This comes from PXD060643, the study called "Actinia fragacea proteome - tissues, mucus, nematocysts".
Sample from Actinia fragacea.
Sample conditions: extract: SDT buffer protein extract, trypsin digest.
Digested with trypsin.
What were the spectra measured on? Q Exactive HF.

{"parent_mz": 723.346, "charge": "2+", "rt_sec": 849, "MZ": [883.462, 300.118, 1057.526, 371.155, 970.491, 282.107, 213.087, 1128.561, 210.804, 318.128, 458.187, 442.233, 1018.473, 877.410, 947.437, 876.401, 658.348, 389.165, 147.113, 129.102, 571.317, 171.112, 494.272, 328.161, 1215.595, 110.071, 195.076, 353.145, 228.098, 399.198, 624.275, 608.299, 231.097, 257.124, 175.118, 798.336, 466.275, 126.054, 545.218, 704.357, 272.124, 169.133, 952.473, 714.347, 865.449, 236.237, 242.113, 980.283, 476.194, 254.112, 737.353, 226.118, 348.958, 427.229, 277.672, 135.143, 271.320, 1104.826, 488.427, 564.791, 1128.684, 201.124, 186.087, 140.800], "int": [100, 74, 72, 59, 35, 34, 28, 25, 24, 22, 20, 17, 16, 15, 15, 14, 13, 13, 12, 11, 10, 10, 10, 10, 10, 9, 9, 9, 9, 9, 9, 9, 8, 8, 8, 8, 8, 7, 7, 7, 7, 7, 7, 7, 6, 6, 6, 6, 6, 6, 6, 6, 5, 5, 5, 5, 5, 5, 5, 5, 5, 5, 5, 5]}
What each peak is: 147.113 [y1], 571.317 [y5], 658.348 [y6], 883.462 [y8], 442.233 [y8^2], 970.491 [y9], 1057.526 [y10], 1128.561 [y11], 1215.595 [y12], 608.299 [y12^2], 231.097 [b2], 318.128 [b3], 389.165 [b4], 476.194 [b5], 129.102 [y1-18], 466.275 [y4-18], 865.449 [y8-18], 952.473 [y9-18], 213.087 [b2-18], 300.118 [b3-18], 371.155 [b4-18], 458.187 [b5-18], 545.218 [b6-18], 714.347 [parent-18^2], 201.124 [int(SL)], 226.118 [int(PQ)], 254.112 [int(SSP-18)], 272.124 [int(SSP)], 624.275 [int(PQSSHS)], 110.071 [Imm-H]
Peptide: (+42.01)-STSASSPQSSHSLK
Conf.: secure
Elemental formula: C58H96N18O25 | Matched intensity: 67% | Bonds covered: 8 of 13 | Order taken from the database: S1-T2, P7-Q8, S10-L13